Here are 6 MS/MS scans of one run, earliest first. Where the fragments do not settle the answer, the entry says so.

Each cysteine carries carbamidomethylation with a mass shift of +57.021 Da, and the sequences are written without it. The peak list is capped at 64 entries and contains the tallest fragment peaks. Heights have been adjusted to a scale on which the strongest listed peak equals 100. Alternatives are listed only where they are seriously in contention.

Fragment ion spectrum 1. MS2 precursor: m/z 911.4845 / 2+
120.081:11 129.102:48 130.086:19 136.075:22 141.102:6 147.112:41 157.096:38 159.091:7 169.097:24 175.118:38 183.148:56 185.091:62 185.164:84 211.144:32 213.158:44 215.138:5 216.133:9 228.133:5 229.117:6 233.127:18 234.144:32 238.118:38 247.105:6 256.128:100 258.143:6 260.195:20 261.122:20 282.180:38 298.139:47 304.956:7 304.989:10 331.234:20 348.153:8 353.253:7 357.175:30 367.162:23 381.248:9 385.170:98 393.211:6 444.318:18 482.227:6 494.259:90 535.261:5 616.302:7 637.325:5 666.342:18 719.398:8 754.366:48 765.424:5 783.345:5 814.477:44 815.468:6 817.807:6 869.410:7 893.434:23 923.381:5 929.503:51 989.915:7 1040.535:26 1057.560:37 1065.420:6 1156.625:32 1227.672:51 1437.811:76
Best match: SPAEPIAVQN(deam)NQQLALK
Reliability: fairly confident, 90%
Not ruled out: SPAEPIAVQNN(deam)QQLALK (doubtful, 5%)
These differ only in where the modification sits.
Cleavages seen: 13 of 16; Species: Mus musculus; Order taken from the database: S1-P2, N11-Q13
Interpreted peaks, assuming the first: 256.128 b3, 385.170 b4, 1437.811 y13, 185.091 b2, 183.148 int(PI-CO), 929.503 y8, 1227.672 y11, 129.102 y1-H2O, 298.139 int(PAE), 814.477 y7, 147.112 y1, 282.180 int(PIA), 238.118 b3-H2O, 157.096 a2, 1057.560 y9, 1156.625 y10, 211.144 int(PI), 357.175 a4, 1040.535 y9-NH3, 169.097 int(PA), 367.162 b4-H2O, 260.195 y2, 331.234 y3, 130.086 y1-NH3, 444.318 y4, 666.342 b7, 381.248 int(PIAV), 719.398 y13 2+, 141.102 int(PA-CO), 482.227 b5, 228.133 a3

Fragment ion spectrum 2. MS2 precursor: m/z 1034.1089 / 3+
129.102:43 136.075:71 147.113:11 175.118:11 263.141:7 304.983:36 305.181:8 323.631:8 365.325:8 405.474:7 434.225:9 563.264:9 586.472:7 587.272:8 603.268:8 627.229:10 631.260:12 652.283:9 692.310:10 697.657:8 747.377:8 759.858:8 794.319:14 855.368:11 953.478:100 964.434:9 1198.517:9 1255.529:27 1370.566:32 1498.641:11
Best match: YCGHLYGLGSGSSYVQN(deam)GTGNAYEEEASK via the M+1 peak
Reliability: fairly confident, 90%
Cleavages seen: 13 of 28; Species: Mus musculus; Order taken from the database: Y1-L5, G7-L8, G9-V15, T19-A22, A27-S28
Interpreted peaks: 136.075 Imm-Y, 129.102 y1-H2O, 1370.566 y13, 1255.529 y12, 794.319 b6, 631.260 b5, 147.113 y1, 1498.641 y14, 855.368 y7, 692.310 y6, 434.225 y4, 1198.517 y11, 563.264 y5, 964.434 b8, 603.268 a5, 305.181 y3

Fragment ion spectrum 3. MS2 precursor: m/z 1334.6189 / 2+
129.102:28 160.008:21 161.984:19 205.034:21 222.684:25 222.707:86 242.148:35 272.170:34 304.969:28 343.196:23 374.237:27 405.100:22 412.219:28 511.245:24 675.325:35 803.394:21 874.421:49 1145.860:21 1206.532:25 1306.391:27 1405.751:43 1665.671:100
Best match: IQTSLTSASLGSADENSMAQADDNLK via the M+1 peak
Reliability: fairly confident, 90%
Cleavages seen: 6 of 25; Species: Mus musculus; Order taken from the database: I1-Q2, S4-E15, N16-M18, A19-Q20, A21-D23, N24-K26
Interpreted peaks: 874.421 y8, 675.325 y6, 242.148 b2, 129.102 y1-H2O, 412.219 b4-H2O, 374.237 y3, 1206.532 y11, 343.196 b3

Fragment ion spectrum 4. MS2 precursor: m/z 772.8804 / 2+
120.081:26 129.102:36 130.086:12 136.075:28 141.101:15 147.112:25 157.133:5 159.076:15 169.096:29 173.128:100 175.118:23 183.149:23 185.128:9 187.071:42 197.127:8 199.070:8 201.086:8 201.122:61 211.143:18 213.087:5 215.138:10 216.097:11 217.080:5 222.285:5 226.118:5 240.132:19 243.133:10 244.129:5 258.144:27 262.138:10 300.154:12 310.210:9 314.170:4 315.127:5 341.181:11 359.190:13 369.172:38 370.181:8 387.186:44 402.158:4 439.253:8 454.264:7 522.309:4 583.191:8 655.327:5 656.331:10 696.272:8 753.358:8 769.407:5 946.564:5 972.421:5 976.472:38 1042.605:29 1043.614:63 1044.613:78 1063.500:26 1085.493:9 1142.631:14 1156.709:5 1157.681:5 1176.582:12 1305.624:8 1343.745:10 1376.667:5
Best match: PAAELSPTELTEMR
Reliability: fairly confident, 90%
Cleavages seen: 6 of 13; Species: Mus musculus; Order taken from the database: P1-A2, P7-M13
Interpreted peaks: 976.472 y8, 369.172 b4, 169.096 b2, 1063.500 y9, 175.118 y1, 240.132 b3, 141.101 a2, 1176.582 y10, 341.181 a4, 1305.624 y11, 1376.667 y12

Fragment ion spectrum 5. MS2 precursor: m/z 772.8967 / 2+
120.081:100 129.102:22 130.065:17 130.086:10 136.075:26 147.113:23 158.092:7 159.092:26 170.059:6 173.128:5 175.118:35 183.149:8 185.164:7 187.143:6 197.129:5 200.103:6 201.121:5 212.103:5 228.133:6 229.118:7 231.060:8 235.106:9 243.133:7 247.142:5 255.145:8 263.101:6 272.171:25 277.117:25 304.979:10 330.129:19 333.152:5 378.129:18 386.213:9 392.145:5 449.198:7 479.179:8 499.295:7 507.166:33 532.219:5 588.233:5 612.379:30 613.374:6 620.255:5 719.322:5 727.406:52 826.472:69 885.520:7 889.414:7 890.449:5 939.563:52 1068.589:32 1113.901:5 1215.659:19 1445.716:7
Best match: VN(deam)DFEIVDILNPR
Reliability: confident, 98%
Cleavages seen: 11 of 12; Species: Mus musculus; Order taken from the database: N2-D3
Interpreted peaks: 120.081 Imm-F, 826.472 y7, 939.563 y8, 727.406 y6, 175.118 y1, 507.166 int(N(deam)DFE), 1068.589 y9, 612.379 y5, 277.117 int(FE), 272.171 y2, 1215.659 y10, 330.129 b3, 378.129 int(N(deam)DF), 386.213 y3, 235.106 int(DF-CO), 231.060 int(N(deam)D), 255.145 y2-NH3, 499.295 y4, 158.092 y1-NH3, 243.133 int(EI), 1445.716 y12, 229.118 int(DI), 263.101 int(DF), 228.133 int(LN), 392.145 int(DFE), 719.322 b6, 588.233 b5-H2O, 201.121 int(DI-CO), 212.103 int(NP)

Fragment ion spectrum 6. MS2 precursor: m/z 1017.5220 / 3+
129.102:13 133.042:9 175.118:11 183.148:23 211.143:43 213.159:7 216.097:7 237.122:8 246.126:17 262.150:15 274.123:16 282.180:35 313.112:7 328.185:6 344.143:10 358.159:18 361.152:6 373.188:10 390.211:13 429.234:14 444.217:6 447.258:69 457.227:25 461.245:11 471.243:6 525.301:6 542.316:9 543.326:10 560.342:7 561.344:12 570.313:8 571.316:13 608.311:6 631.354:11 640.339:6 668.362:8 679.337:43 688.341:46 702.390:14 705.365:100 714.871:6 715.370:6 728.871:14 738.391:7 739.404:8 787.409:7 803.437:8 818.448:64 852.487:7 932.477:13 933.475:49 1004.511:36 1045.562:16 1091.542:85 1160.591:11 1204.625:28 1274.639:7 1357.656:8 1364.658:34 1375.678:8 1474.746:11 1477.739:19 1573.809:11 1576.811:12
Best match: LSQDKQSLAEEQVTAFVNKPSM(ox)SKAPAK via the M+2 peak
Reliability: tentative, 40%
Interpreted peaks: 933.475 y9 isotope, 679.337 b12 2+, 728.871 b13 2+, 129.102 y1-H2O, 932.477 y9, 1474.746 y14-NH3, 1357.656 b12, 787.409 b7, 444.217 b4

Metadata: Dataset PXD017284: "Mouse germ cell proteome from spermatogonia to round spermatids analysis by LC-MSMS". The sample originates from Mus musculus. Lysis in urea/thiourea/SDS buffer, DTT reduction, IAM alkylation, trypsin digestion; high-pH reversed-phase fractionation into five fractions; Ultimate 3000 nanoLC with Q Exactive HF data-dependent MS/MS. Experimental condition: material: male germ cells; fraction: fraction 1. Digestion of the proteins employed trypsin. The fragmentation method was HCD, and the measurements were made on Q Exactive HF.